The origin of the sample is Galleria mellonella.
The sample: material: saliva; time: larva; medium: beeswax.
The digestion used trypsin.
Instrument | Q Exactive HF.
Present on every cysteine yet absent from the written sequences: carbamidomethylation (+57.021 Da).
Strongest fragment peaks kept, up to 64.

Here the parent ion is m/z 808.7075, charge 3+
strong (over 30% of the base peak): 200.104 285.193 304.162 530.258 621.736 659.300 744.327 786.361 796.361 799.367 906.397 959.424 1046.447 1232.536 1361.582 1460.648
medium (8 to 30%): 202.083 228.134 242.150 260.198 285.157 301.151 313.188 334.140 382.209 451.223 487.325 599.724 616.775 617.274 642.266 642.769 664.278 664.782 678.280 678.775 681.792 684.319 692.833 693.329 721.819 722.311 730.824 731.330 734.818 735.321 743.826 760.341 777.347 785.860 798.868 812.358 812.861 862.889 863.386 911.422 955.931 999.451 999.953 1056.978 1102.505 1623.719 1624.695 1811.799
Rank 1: AAGLNSVSTYVEWSYHEPEER
Confidence in the match: secure
PTMs: none | Elemental formula: C107H154N28O37 | Precursor mass error: -0.9 ppm | Intensity explained: 60% | From protein: Beta-galactosidase (LOC113517594, A0ABM3MGP1) | Protein positions: 105-125 | Order taken from the database: A1-G3, P18-E19, E20-R21
Matched peaks:
y4	530.258
y10	1361.582
y8	1046.447
y9	1232.536
b3	200.104
y6	796.361
y14²⁺	906.397
a4	285.193
y7	959.424
y5	659.300
y11	1460.648
y2	304.162
y12²⁺+i	812.861
y16²⁺+i	999.953
y14	1811.799
y12	1623.719
y13²⁺+i	863.386
y12²⁺	812.358
int. LN	228.134
int. NS	202.083
y16²⁺	999.451
int. AGL	242.150
y11-H2O²⁺	721.819
y11²⁺+i	731.330
y13²⁺	862.889
int. GLN	285.157
y11-NH3²⁺	722.311
b4	313.188
y11²⁺	730.824
y9²⁺	616.775
y15²⁺	955.931
int. NSV	301.151
int. VSTY	451.223